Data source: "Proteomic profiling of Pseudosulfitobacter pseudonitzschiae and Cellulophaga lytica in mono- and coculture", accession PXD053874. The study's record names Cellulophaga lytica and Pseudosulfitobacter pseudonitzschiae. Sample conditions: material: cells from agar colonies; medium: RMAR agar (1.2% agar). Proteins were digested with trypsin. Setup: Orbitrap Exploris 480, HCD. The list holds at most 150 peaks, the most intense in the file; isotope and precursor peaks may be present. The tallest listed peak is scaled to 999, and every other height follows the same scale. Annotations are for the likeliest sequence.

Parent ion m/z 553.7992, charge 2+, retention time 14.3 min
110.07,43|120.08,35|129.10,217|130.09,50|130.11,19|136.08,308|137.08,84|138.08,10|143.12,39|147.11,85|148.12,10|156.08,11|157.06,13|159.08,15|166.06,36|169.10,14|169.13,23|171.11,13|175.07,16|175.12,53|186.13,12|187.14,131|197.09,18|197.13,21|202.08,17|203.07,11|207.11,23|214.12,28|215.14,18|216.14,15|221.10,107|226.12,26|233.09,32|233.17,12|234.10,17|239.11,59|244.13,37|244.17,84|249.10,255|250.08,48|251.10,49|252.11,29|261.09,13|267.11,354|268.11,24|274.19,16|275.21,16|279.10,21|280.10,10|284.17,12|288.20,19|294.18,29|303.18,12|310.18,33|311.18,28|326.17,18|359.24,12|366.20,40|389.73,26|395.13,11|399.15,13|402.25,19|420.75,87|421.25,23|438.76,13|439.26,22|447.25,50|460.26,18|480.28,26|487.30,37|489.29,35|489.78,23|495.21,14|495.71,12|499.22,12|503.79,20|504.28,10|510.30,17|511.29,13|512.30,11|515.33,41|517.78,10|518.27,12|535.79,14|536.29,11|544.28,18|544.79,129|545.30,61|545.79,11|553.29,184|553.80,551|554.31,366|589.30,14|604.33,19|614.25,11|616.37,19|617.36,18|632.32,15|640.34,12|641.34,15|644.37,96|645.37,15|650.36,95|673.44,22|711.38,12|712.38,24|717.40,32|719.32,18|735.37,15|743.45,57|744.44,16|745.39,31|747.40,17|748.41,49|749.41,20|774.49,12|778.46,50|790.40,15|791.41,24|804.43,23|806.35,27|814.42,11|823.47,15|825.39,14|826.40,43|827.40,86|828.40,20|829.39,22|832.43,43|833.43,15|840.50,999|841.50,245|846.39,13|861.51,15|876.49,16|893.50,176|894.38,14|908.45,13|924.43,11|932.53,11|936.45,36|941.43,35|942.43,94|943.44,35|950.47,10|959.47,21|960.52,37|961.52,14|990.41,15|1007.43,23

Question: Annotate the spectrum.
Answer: 175.12 y1 +R, 303.18 y3 +GA, 402.25 y4 +V, 515.33 y5 +I, 644.37 y6 +E, 743.45 y7 +V, 840.50 y8 +P, 420.75 y8^2, 489.29 y9^2 +H, 267.11 b2 +EH, 804.43 b7, 823.47 y8-NH3, 960.52 y9-NH3, 480.28 y9-H2O^2, 249.10 b2-H2O, 239.11 a2, 544.79 parent-H2O^2, 553.80 parent^2, 169.13 internal PV-CO, 197.13 internal PV, 326.17 internal PVE, 439.26 internal PVEI, 110.07 immonium H, 268.11 b2 isotope, 421.25 y8^2 isotope, 545.30 parent-H2O^2 isotope, 554.31 parent^2 isotope, 645.37 y6 isotope, 841.50 y8 isotope, 961.52 y9-NH3 isotope

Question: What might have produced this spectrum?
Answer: EHPVEIVGAR
ID confidence: probable, 90%
Not ruled out: -
Probably co-isolated: TIDKYQALR (2+), giving 215.14 b2, 288.20 y2, 359.24 y3, 487.30 y4, 650.36 y5, 778.46 y6